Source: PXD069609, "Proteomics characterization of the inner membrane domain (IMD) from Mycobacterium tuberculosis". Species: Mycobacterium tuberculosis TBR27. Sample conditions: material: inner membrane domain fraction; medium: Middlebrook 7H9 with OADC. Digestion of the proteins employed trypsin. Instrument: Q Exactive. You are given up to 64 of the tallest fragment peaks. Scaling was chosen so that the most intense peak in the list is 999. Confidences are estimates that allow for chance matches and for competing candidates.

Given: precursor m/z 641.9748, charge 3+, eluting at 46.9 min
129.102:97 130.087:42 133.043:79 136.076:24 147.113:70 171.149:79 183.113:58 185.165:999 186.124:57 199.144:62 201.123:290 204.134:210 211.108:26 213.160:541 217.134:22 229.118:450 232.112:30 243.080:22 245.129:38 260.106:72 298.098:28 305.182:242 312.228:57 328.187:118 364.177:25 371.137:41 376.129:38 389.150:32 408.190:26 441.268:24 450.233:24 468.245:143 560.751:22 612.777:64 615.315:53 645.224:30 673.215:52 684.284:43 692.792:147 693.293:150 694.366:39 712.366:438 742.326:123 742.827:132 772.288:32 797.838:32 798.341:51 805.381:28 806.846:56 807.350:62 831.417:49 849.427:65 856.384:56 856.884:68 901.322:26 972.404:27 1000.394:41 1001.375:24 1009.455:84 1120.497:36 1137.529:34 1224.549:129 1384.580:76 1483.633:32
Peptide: IVVEVC[Carbamidomethyl]SQC[Carbamidomethyl]HPFYTGK (near certain, 99%)
Elemental formula: C85H130N22O25S2
Monoisotopic mass: 1922.9019 Da
Precursor error: +0.4 ppm
Share of listed intensity explained: 93%
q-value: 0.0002
Taxon: Mycobacterium tuberculosis
Observed mass: 1922.903 Da
Order taken from the database: I1-V2, S7-Q8
Assignments:
a2 185.17
b2 213.16
VE internal 229.12
y6 712.37
VE-CO internal 201.12
y3 305.18
y2 204.13
y11²⁺ isotope 693.29
y11²⁺ 692.79
y4 468.25
y12²⁺ isotope 742.83
y10 1224.55
y12²⁺ 742.33
VVE internal 328.19
y1-H2O 129.10
y8 1009.46
imm C(cam) 133.04
VV-CO internal 171.15
y11 1384.58
VC[Carbamidomethyl] internal 260.11
y1 147.11
y14²⁺ isotope 856.88
y7 849.43
y10²⁺ 612.78
VV internal 199.14
y13²⁺ isotope 807.35
y2-H2O 186.12
b3 312.23
y13²⁺ 806.85
y14²⁺ 856.38
y5 615.32
y13-NH3²⁺ 798.34
y7-H2O 831.42
y11-NH3²⁺ 684.28
y1-NH3 130.09
EVC[Carbamidomethyl]-H2O internal 371.14
PF internal 245.13
C[Carbamidomethyl]SQ internal 376.13
y9-NH3 1120.50
y13-H2O²⁺ 797.84
y12 1483.63
EVC[Carbamidomethyl] internal 389.15
VC[Carbamidomethyl]-CO internal 232.11
C[Carbamidomethyl]H internal 298.10
PFY internal 408.19
VE-H2O internal 211.11
y4-H2O 450.23
imm Y 136.08
b4 441.27
PF-CO internal 217.13
y9-NH3²⁺ 560.75